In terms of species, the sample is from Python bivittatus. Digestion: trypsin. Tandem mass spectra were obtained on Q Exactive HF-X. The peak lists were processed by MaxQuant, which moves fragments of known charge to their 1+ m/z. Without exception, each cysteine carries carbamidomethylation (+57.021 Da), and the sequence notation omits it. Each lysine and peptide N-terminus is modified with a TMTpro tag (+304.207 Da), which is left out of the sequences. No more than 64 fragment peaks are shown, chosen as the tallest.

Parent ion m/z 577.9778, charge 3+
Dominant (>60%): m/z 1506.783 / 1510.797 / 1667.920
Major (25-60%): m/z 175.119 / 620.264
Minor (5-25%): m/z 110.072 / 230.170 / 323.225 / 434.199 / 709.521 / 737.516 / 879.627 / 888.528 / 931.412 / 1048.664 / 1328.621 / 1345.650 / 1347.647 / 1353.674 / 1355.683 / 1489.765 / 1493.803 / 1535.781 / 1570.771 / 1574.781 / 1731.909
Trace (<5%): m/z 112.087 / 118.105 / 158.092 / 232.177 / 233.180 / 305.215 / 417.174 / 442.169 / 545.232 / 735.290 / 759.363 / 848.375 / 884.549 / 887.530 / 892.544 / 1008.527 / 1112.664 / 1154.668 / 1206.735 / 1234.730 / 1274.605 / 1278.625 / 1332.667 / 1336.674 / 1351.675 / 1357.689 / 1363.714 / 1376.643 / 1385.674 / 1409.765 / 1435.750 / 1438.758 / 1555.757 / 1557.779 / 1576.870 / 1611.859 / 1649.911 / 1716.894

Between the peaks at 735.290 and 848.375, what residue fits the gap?
Subtraction gives 113.085, which matches the residue mass of leucine or isoleucine (L/I) (113.084).

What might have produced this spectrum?
KM[Oxidation]IDGESGDR
Confidence: 0.99
Runners-up: none

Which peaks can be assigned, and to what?
imm R-NH3 112.087, y1-NH3 158.092, y1 175.119, cleaved tag 305.215, y4-NH3 417.174, y4 434.199, y5-H2O 545.232, y6 620.264, a1 709.521, y7 735.290, b1 737.516, y8 848.375, b2 884.549, y9-CH4SO 931.412, b4-CH4SO 1048.664, b4 1112.664, b6-CH4SO 1234.730, b9-CH4SO 1493.803, prec 1731.909